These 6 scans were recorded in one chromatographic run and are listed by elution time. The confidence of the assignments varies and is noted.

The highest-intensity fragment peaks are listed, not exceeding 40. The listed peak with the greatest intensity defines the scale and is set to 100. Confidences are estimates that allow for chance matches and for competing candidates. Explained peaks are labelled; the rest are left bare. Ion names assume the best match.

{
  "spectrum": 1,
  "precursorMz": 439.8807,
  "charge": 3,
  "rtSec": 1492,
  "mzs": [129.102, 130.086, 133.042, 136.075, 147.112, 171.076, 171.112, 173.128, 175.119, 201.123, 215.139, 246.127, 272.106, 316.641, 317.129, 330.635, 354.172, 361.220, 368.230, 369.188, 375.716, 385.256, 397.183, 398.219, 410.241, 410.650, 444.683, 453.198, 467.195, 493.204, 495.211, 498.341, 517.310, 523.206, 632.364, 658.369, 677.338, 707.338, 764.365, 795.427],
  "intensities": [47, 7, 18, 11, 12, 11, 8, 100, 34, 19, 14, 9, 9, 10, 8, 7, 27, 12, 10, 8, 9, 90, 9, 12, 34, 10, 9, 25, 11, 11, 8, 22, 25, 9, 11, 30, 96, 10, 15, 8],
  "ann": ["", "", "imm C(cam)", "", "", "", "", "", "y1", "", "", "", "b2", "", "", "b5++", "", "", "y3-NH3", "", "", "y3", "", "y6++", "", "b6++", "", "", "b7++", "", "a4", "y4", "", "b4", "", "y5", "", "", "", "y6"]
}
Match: C(pyrocam)KNHHC(cam)IPLR
Match probability: 75%
Observed mass: 1316.620 Da

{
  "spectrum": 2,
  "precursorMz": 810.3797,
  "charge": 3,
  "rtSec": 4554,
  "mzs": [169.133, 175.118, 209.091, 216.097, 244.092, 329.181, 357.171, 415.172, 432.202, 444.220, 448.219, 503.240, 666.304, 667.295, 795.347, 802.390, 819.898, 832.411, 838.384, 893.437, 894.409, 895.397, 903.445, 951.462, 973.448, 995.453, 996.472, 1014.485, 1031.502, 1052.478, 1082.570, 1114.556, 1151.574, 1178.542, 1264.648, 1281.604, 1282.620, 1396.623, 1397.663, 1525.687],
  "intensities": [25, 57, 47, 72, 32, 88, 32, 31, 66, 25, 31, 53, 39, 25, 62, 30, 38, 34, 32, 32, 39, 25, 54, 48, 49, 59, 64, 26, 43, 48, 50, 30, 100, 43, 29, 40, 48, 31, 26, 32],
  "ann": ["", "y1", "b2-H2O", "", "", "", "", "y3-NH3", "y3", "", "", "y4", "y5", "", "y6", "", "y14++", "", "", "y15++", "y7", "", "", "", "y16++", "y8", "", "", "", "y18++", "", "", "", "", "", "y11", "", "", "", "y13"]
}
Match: EPVGTC(cam)FLQ(deam)DGTKTVEYAPC(cam)R
Match probability: 80%
Competing matches: EPVGTC(cam)FLQDGTKTVEYAPC(cam)R picked at isotope +1, probability 5%
Source protein: Integrin alpha-V (ITGAV, P06756); Protein's organism: Homo sapiens; Observed mass: 2428.117 Da

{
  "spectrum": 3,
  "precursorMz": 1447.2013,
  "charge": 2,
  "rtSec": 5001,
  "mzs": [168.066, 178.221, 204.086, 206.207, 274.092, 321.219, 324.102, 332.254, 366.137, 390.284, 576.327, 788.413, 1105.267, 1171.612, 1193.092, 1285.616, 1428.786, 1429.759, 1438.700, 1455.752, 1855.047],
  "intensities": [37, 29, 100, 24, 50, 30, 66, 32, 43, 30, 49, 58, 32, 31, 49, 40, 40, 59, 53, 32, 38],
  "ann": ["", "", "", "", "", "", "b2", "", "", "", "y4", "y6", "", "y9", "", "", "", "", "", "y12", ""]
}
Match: YC(cam)GKPYTYAYGLGLNHFVPDRLC(cam)K picked at isotope +1
Match probability: 60%
Observed mass: 2892.388 Da (M+1 peak)

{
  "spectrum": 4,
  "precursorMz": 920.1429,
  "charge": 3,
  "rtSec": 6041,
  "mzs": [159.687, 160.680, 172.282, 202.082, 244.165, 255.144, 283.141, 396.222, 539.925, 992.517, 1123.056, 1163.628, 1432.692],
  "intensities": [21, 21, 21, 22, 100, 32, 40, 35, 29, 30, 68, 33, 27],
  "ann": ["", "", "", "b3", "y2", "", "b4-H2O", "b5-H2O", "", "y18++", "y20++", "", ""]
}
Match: GGSVLVTC(cam)STSC(cam)DQPKLLGIETPLPK picked at isotope +1
Match probability: 60%
Observed mass: 2757.407 Da (M+1 peak)

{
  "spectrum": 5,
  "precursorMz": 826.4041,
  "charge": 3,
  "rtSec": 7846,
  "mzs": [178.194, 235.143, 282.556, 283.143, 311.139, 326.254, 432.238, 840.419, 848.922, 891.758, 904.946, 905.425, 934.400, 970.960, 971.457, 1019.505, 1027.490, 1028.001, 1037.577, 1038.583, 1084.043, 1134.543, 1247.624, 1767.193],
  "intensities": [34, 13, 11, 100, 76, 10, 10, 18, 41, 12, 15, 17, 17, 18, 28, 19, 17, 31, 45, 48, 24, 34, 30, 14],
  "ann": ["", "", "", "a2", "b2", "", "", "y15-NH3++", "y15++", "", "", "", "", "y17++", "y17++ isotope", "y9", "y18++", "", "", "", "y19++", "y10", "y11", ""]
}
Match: FYILDEPTNHLDMETIEALGR
Match probability: 90%
PTMs: none; Mass error: -1.6 ppm; Bonds covered: 7 of 20; Source protein: ATP-binding cassette sub-family F member 3 (ABCF3, Q9NUQ8); Protein's organism: Homo sapiens; Observed mass: 2476.190 Da

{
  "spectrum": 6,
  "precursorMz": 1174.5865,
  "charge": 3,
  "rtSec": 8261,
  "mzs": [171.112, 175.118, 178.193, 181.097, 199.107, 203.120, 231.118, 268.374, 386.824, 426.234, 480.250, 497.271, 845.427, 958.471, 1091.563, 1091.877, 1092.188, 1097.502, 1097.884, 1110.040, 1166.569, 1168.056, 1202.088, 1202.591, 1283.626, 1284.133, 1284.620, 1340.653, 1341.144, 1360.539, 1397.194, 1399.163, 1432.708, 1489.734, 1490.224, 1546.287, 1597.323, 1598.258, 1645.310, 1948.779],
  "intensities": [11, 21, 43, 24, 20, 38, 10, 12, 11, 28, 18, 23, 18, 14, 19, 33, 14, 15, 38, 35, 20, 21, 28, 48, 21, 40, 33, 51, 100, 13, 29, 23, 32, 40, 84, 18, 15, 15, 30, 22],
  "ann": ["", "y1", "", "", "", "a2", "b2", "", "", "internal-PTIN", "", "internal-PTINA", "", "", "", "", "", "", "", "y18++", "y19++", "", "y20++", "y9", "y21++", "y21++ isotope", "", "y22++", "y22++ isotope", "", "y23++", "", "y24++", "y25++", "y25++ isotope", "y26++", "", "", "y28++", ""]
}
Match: MVPTINAINYALGNEMVC(cam)RGIWQC(cam)LSPQKR picked at isotope +2
Match probability: 90%
PTMs: carbamidomethylation on C18 and carbamidomethylation on C24; Bonds covered: 12 of 29; Source protein: RPE-retinal G protein-coupled receptor (RGR, P47804); Protein's organism: Homo sapiens; Observed mass: 3520.738 Da (M+2 peak)

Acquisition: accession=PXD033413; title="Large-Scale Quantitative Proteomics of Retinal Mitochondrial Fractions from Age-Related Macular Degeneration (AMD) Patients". Organism(s): Homo sapiens. The sample: material: retinal pigment epithelium, organelle-enriched fraction; clinical group: no AMD (Minnesota Grading System stage 1). The peptides come from proteins digested with trypsin. These spectra were measured on Orbitrap Fusion Lumos.